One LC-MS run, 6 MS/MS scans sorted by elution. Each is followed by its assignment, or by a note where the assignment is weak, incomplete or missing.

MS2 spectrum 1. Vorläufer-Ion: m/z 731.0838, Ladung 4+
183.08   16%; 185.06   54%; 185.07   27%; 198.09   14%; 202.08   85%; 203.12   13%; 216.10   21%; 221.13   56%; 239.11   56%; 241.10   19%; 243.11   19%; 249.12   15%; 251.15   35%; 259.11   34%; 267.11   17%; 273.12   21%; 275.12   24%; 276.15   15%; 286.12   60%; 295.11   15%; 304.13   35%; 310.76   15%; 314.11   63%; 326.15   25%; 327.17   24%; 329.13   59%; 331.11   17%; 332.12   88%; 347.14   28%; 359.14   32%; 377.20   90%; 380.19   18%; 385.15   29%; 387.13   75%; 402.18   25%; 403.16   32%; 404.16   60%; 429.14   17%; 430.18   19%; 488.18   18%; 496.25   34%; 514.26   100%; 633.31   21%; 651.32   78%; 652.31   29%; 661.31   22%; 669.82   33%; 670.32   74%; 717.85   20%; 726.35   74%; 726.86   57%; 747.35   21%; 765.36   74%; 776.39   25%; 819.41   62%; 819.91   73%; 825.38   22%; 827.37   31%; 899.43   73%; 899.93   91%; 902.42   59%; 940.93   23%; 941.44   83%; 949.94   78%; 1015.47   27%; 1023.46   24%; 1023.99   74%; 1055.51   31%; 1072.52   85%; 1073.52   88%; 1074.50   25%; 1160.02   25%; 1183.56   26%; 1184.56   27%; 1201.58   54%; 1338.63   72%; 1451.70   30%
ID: none found
Observed mass: 2920.306 Da

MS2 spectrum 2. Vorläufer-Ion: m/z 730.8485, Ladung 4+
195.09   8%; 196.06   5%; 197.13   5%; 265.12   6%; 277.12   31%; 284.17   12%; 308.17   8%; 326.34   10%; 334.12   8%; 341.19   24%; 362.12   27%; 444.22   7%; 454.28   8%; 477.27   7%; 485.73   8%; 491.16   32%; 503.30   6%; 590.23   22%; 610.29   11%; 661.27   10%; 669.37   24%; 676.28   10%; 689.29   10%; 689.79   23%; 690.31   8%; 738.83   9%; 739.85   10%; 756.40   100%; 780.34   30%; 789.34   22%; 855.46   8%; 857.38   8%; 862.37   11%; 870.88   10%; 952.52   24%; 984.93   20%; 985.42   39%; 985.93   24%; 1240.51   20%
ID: C[+39.9949]AFEVAAHDQGAHVTYIDPVSSQIGHK [leaning]
Observed mass: 2919.365 Da
Labelled peaks: 756.40 (y7); 491.16 (b4); 277.12 (internal FE); 362.12 (b3); 669.37 (y6); 952.52 (y9); 341.19 (y3); 789.34 (b15 2+); 590.23 (b5); 1240.51 (b12); 984.93 (b18 2+); 284.17 (y2); 862.37 (b16-NH3 2+); 689.29 (b13 2+); 870.88 (b16 2+); 661.27 (b6); 334.12 (a3); 454.28 (y4); 855.46 (y8); 195.09 (internal GH); 308.17 (internal AHV); 477.27 (internal VTYI); 197.13 (internal PV)

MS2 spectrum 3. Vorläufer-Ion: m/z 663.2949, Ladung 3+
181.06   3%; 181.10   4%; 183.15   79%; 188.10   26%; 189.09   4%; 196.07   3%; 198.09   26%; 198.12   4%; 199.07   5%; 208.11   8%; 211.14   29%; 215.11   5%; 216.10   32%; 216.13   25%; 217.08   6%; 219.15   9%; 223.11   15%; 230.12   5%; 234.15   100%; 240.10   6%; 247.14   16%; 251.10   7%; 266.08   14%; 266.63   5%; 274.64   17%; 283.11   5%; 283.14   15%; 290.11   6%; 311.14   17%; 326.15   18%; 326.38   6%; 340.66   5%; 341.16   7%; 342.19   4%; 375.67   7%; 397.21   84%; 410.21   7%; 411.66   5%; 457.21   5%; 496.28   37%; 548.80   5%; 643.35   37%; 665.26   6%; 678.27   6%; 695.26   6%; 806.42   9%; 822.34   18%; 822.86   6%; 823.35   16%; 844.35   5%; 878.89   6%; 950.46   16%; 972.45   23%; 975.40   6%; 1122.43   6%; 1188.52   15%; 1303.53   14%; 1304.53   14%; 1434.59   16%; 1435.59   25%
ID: NTQPIMDTDGSYFVYSK and a sodium ion in place of a proton (+21.982 Da), position not fixed by the fragments [fairly confident]
Observed mass: 1986.863 Da
Labelled peaks: 234.15 (y2); 397.21 (y3); 183.15 (internal PI-CO); 496.28 (y4); 643.35 (y5); 216.10 (b2); 211.14 (internal PI); 198.09 (b2-H2O); 188.10 (a2); 216.13 (y2-H2O); 1435.59 (y12 isotope); 326.15 (b3-H2O); 311.14 (internal YF); 247.14 (internal FV); 950.46 (y8); 1434.59 (y12); 1188.52 (y10); 223.11 (internal SY-CO); 283.14 (internal YF-CO); 1304.53 (y11 isotope); 1303.53 (y11); 806.42 (y6); 219.15 (internal FV-CO); 251.10 (internal SY); 410.21 (internal YFV); 217.08 (internal DT); 822.86 (y14 2+); 457.21 (internal PIMD); 199.07 (b2-NH3); 230.12 (internal TQ); 342.19 (internal PIM); 189.09 (internal DT-CO)

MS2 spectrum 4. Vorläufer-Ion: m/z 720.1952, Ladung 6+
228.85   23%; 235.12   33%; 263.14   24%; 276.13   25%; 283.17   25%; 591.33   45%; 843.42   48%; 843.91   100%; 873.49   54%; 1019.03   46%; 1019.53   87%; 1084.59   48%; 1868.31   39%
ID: FQM[+15.9949]SLPGHEDC[+57.0215]GTILIVYSIPHGIQGPEHPNPGKPFTAR as its M+2 isotope [tentative]; FQMSLP[+15.9949]GHEDC[+57.0215]GTILIVYSIPHGIQGPEHPNPGKPFTAR as its M+2 isotope [doubtful]
Observed mass: 4315.128 Da (M+2 peak)
Labelled peaks, assuming the first: 1019.53 (y19 2+ isotope); 873.49 (y8); 1084.59 (y10); 1019.03 (y19 2+); 591.33 (y5); 283.17 (internal PGK); 276.13 (b2)

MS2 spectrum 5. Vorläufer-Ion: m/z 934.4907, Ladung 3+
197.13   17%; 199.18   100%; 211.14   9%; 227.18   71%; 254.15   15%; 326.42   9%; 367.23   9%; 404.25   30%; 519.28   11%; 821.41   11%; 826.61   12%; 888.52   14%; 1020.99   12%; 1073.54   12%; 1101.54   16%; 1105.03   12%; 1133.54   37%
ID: LILPVGPAGGN[+0.9840]QM[+15.9949]LEQYDKLQDGSIK [tentative]; LILPVGPAGGNQ[+0.9840]M[+15.9949]LEQYDKLQDGSIK [doubtful]; LILPVGPAGGNQM[+15.9949]LEQ[+0.9840]YDKLQDGSIK [doubtful]
Observed mass: 2800.450 Da
Labelled peaks, assuming the first: 199.18 (a2); 227.18 (b2); 1133.54 (y21 2+); 404.25 (y4); 197.13 (internal PV); 1101.54 (y21-CH4SO 2+); 254.15 (internal PVG); 888.52 (y8); 1105.03 (y20 2+); 1020.99 (y18 2+); 519.28 (y5); 367.23 (internal LPVG); 211.14 (internal LP)

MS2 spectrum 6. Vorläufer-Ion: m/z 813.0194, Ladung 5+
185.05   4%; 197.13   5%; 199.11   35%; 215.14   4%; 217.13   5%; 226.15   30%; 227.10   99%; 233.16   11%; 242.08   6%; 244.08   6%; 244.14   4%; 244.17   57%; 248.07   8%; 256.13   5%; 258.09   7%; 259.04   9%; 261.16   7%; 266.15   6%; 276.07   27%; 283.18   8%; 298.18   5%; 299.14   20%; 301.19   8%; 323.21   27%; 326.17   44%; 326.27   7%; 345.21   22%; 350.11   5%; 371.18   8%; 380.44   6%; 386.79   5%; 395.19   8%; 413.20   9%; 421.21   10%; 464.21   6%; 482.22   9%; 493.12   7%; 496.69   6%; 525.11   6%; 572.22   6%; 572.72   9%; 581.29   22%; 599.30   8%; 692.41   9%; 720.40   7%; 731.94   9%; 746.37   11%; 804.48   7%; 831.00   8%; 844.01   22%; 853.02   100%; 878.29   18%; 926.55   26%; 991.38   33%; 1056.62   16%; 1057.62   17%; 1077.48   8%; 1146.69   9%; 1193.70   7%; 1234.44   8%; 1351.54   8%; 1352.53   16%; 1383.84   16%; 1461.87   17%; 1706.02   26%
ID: DC[+57.0215]GC[+57.0215]KPC[+57.0215]IC[+57.0215]TVPEVSSVFIFPPKPK[+57.0215]DVLTITLTPK [doubtful]; DC[+57.0215]GC[+57.0215]KPC[+57.0215]IC[+57.0215]TVPEVSSVFIFPPK[+57.0215]PKDVLTITLTPK [doubtful]
Observed mass: 4060.061 Da
Labelled peaks, assuming the first: 853.02 (y15 2+); 244.17 (y2); 326.17 (internal VPE); 991.38 (b8); 226.15 (y2-H2O); 323.21 (internal PPK); 276.07 (b2); 926.55 (y16 2+); 844.01 (y15-H2O 2+); 345.21 (y3); 878.29 (b7); 1056.62 (y18 2+); 421.21 (internal SSVF); 413.20 (internal PEVS); 371.18 (internal PC[+57.0215]I); 248.07 (a2); 1351.54 (b11); 1234.44 (b10-H2O); 720.40 (internal PPKPK[+57.0215]D); 804.48 (y14 2+); 493.12 (b4); 298.18 (internal TVP)

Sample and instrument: Digested with trypsin. Mass spectrometer: Q Exactive. Fragmentation method: HCD.